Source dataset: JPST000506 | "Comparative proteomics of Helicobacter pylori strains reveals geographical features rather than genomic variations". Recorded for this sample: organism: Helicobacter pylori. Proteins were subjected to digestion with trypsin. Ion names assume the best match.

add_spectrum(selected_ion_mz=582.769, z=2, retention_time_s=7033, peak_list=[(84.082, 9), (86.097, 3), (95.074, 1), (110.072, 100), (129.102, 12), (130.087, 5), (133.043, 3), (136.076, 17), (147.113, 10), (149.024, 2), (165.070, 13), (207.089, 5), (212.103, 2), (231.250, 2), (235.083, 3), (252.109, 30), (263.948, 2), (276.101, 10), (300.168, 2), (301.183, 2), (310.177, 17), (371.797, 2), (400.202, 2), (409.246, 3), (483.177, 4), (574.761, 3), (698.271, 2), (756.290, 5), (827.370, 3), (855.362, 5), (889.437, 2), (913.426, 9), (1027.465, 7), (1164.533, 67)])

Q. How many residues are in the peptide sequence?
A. 9 residues.

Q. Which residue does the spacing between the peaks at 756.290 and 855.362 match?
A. The difference is 99.072, which corresponds to valine (V), residue mass 99.068.

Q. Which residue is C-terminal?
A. Lysine, symbol K.

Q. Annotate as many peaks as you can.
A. 147.113 (y1+ +K), 310.177 (y2+ +Y), 409.246 (y3+ +V), 913.426 (y7+), 1027.465 (y8+ +N), 252.109 (b2+ +HN), 483.177 (b4+ +AC(cam)), 756.290 (b6+ +LC(cam)), 855.362 (b7+ +V), 129.102 (y1-H2O+), 130.087 (y1-NH3+), 235.083 (b2-NH3+), 827.370 (a7+), 1164.533 (parent+), 84.082 (imm K-NH3), 86.097 (imm L/I), 110.072 (imm H), 133.043 (imm C(cam)), 136.076 (imm Y)

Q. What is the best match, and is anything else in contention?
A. HNAC(cam)LC(cam)VYK
Certainty: 0.99

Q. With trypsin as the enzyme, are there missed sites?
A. No site was missed.

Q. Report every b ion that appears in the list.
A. b2, b4, b6 and b7.

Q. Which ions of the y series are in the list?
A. y1, y2, y3, y7 and y8.

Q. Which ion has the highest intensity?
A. At m/z 110.072: imm H, corresponding to the immonium ion of histidine.